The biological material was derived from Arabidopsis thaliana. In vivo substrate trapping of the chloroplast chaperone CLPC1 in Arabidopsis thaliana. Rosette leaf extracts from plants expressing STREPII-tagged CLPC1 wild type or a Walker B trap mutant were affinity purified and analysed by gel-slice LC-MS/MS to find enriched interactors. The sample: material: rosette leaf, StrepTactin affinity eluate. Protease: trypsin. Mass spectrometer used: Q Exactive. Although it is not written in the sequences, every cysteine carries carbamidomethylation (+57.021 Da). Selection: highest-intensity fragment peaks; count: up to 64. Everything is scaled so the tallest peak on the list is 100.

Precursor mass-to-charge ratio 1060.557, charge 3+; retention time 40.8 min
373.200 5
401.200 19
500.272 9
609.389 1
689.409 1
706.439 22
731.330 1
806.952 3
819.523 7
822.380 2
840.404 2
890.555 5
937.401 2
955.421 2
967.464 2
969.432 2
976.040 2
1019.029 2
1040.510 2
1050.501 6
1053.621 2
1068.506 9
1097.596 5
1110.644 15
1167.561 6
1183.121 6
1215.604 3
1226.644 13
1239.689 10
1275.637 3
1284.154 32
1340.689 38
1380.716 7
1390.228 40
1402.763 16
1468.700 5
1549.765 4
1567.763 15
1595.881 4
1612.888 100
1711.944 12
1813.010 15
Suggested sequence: (fo)-TTGIVLDSGDGVSHTVPIYEGYALPHAILR
Reliability: 35%
Runners-up: T(fo)TGIVLDSGDGVSHTVPIYEGYALPHAILR, 25%; TT(fo)GIVLDSGDGVSHTVPIYEGYALPHAILR, 25%; none of these, 15%
Same sequence; the site is what is uncertain.
Peak annotations for the leading candidate: 1612.888 is y14, 1390.228 is y26++, 1340.689 is y25++, 1284.154 is y24++, 706.439 is y6, 401.200 is b4, 1402.763 is y12, 1813.010 is y16, 1567.763 is b16, 1110.644 is y10, 1226.644 is y23++, 1711.944 is y15, 1239.689 is y11, 500.272 is b5, 819.523 is y7, 1183.121 is y22++, 890.555 is y8, 1468.700 is b15, 1595.881 is y14-NH3, 1549.765 is b16-H2O, 806.952 is y14++, 1275.637 is y24-NH3++, 1053.621 is y9, 689.409 is y6-NH3, 609.389 is y5